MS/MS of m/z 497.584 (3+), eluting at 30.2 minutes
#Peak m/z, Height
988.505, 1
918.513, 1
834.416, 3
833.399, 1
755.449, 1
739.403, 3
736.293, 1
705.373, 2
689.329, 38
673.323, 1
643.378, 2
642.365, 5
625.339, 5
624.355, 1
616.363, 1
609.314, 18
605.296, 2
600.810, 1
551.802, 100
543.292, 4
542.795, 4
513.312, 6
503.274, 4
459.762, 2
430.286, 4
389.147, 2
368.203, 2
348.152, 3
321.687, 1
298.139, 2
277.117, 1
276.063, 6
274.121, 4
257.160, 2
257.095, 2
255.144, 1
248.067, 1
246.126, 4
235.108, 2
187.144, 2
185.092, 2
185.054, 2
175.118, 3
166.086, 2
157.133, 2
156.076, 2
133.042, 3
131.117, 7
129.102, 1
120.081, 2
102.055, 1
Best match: IC[Carbamidomethyl]DPSYIPDRVR
Match confidence: high
Mods: carbamidomethylation on C2; Chemical formula: C64H103N19O20S; Share of listed intensity explained: 82%; Backbone bonds with an ion: 9 of 11; Protein match: Rab GDP dissociation inhibitor alpha (GDI1, P31150); Residues whose order the peaks leave open: P8-D9, R10-V11
Fragment matches:
133.04 → C(cam) immonium
175.12 → y1
185.09 → int(PS)
246.13 → a2
248.07 → int(C[Carbamidomethyl]D-CO)
257.16 → y2-NH3
274.12 → b2
276.06 → int(C[Carbamidomethyl]D)
321.69 → y5++
348.15 → int(PSY)
368.20 → y9+++
389.15 → b3
430.29 → y3
459.76 → y7++
503.27 → y8++
542.80 → y9-H2O++
543.29 → y9-NH3++
551.80 → y9++
609.31 → y10++
624.36 → y5-H2O
625.34 → y5-NH3
642.37 → y5
689.33 → y11++
736.29 → b6
755.45 → y6
918.51 → y7

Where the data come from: Sample source (organism): Homo sapiens. The fragmentation method was HCD.